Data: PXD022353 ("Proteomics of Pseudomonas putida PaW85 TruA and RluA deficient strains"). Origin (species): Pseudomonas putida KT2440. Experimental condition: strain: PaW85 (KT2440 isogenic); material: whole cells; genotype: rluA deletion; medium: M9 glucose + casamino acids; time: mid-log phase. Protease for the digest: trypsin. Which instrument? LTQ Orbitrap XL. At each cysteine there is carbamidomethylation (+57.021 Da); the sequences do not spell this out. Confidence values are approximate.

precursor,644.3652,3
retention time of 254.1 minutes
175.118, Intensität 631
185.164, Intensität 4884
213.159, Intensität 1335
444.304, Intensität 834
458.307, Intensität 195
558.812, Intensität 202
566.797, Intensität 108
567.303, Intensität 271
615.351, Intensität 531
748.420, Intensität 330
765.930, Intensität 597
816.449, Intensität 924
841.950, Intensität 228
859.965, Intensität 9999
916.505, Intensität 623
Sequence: VISTGMLLMLAEIDRLR
Match confidence: high
Formula: C84H151N23O24S2 | Calculated monoisotopic mass: 1930.0744 Da | Backbone bonds with an ion: 8 of 16 | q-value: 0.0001 | Organism: Pseudomonas putida
Ions assigned: y1 at 175.118, a2 at 185.164, b2 at 213.159, y3 at 444.304, y9²⁺ at 558.812, y10²⁺ at 615.351, y13²⁺ at 765.930, y14²⁺ at 816.449, y15²⁺ at 859.965, y16²⁺ at 916.505